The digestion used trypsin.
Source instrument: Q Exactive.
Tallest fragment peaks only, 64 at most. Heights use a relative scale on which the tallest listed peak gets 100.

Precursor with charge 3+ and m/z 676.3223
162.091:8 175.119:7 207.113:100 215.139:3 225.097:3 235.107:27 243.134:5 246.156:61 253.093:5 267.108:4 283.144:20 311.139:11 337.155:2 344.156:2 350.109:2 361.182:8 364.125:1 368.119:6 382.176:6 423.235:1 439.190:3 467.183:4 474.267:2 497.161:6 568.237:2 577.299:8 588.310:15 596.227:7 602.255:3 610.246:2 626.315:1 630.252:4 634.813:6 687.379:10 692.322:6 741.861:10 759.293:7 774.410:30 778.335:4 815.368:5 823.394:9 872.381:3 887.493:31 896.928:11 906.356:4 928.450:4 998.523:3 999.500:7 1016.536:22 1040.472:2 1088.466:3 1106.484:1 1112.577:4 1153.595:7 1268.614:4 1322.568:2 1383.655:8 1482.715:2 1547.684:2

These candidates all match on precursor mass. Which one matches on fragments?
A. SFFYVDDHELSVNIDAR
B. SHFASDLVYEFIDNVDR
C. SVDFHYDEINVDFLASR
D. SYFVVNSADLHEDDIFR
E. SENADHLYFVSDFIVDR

The answer is A. Matched b and y ions: 21 for A, 2 for B, 2 for C, 1 for D and 1 for E.

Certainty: very high
Labelled peaks:
175.119: y(1)
207.113: a(2)
215.139: internal EL-CO
225.097: internal DH-CO
235.107: b(2)
243.134: internal EL
246.156: y(2)
253.093: internal DH
267.108: internal HE
283.144: internal FY-CO
311.139: internal FY
344.156: y(3)-NH3
361.182: y(3)
368.119: internal DDH
382.176: b(3)
474.267: y(4)
497.161: internal DDHE
577.299: y(10)++
588.310: y(5)
634.813: y(11)++
687.379: y(6)
692.322: y(12)++
741.861: y(13)++
774.410: y(7)
823.394: y(14)++
887.493: y(8)
896.928: y(15)++
998.523: y(9)-H2O
1016.536: y(9)
1153.595: y(10)
1268.614: y(11)
1322.568: b(11)-H2O
1383.655: y(12)
1482.715: y(13)